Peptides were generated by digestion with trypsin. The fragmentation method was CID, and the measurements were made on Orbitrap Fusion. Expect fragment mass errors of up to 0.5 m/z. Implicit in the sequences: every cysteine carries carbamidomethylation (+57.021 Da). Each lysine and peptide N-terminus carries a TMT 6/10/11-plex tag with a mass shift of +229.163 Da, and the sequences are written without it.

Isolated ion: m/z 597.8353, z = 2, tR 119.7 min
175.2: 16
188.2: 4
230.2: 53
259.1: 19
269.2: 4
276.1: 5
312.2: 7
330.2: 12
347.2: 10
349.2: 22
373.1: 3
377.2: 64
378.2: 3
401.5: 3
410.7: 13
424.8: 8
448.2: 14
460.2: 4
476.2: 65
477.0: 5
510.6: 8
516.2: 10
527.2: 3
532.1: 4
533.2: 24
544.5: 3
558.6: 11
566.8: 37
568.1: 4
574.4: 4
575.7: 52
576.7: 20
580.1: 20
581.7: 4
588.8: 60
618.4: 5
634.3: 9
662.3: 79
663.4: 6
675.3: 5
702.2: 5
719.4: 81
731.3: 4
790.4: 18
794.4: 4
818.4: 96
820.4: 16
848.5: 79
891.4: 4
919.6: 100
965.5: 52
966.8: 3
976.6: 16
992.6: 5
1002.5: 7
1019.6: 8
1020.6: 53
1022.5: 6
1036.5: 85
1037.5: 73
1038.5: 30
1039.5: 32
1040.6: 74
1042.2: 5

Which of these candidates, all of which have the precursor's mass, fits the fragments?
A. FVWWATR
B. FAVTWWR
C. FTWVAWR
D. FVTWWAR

Result: A, FVWWATR. Matches (b and y ions) = 12 for A, 5 for B, 4 for C and 7 for D.

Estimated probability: 99%
Fragment ions:
mz,ion
175.2,y1
259.1,y2-NH3
276.1,y2
330.2,y3-NH3
347.2,y3
349.2,a1
377.2,b1
378.2,b1 isotope
448.2,a2
476.2,b2
477.0,b2 isotope
516.2,y4-NH3
533.2,y4
588.8,precursor-H2O++
634.3,a3
662.3,b3
663.4,b3 isotope
702.2,y5-NH3
719.4,y5
818.4,y6
820.4,a4
848.5,b4
919.6,b5
992.6,a6
1002.5,b6-H2O
1020.6,b6